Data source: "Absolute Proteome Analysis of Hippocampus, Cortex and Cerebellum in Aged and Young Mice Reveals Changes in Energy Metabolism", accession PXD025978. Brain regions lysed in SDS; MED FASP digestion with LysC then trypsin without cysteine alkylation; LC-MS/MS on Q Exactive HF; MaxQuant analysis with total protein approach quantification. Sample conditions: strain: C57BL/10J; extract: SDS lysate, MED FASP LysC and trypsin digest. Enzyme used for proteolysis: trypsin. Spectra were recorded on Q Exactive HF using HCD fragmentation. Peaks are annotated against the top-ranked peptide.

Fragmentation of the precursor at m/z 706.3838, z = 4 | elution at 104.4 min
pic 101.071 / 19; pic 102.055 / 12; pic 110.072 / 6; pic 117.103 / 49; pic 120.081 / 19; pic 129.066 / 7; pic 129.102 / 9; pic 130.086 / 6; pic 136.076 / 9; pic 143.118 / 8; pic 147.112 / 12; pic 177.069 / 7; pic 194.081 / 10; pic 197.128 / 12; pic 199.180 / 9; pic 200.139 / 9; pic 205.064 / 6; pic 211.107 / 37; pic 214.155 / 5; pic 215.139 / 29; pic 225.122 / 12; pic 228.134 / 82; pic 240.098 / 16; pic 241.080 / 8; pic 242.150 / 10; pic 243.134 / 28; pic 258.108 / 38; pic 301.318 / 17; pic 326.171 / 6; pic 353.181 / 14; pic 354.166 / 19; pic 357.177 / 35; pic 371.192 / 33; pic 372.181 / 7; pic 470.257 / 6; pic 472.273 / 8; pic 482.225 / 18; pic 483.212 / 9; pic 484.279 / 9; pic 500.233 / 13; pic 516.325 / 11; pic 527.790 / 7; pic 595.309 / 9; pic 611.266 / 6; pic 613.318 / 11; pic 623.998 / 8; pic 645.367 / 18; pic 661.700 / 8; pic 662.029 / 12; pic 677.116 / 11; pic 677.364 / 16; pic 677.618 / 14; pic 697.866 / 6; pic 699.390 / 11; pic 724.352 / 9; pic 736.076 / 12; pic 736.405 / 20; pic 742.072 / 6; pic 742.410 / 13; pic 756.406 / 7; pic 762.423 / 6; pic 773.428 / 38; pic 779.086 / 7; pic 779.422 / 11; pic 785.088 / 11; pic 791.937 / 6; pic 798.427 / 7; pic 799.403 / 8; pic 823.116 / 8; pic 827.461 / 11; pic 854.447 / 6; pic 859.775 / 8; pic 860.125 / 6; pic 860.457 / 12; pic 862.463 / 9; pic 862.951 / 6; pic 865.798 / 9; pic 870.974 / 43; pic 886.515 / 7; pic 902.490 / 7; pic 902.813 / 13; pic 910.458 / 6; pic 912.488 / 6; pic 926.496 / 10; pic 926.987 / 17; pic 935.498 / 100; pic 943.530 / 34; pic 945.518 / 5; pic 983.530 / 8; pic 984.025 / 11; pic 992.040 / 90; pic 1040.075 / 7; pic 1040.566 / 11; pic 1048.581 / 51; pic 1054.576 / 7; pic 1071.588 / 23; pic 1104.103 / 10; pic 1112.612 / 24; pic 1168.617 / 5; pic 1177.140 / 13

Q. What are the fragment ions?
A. y1 +K at 147.112; y4 +NVR at 516.325; y5 +E at 645.367; y6 +Q at 773.428; y7 +L at 886.515; y8 +G at 943.530; y8 2+ at 472.273; y9 +Q at 1071.588; y13 2+ at 791.937; y14 2+ +A at 827.461; y15 2+ +S at 870.974; y16 2+ +E at 935.498; y16 3+ at 623.998; y17 2+ +I at 992.040; y17 3+ at 661.700; y18 2+ +L at 1048.581; y18 3+ at 699.390; y19 2+ +Q at 1112.612; y19 3+ at 742.072; y20 2+ +E at 1177.140; y20 3+ at 785.088; y22 3+ +EL at 865.798; b2 +VQ at 228.134; b3 +E at 357.177; b4 +L at 470.257; y1-H2O at 129.102; y1-NH3 at 130.086; y6-NH3 at 756.406; y8-NH3 at 926.496; y9-NH3 at 1054.576; y9-NH3 2+ at 527.790; y15-NH3 2+ at 862.463; y16-NH3 2+ at 926.987; y17-NH3 2+ at 983.530; y18-NH3 2+ at 1040.075; y19-NH3 2+ at 1104.103; y20-NH3 2+ at 1168.617; b2-NH3 at 211.107; a2 at 200.139; internal-QL-CO at 214.155; internal-EL-CO at 215.139; internal-EL-H2O at 225.122; internal-QE-H2O at 240.098; internal-QL at 242.150; internal-EL at 243.134; internal-QE at 258.108; internal-QEL-H2O at 353.181; internal-QEL at 371.192; internal-LEQL at 484.279; internal-QELE at 500.233; imm(Q) at 101.071; imm(E) at 102.055; y17 3+ 13C at 662.029; y19 3+ 13C at 742.410; y17-NH3 2+ 13C at 984.025

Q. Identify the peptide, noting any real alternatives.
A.
* VQELEQLIESARNQIQGLQENVRK (confidence 0.99)

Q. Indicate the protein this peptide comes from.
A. Small G protein signaling modulator 1 (Sgsm1, Q8BPQ7), residues 91 to 114.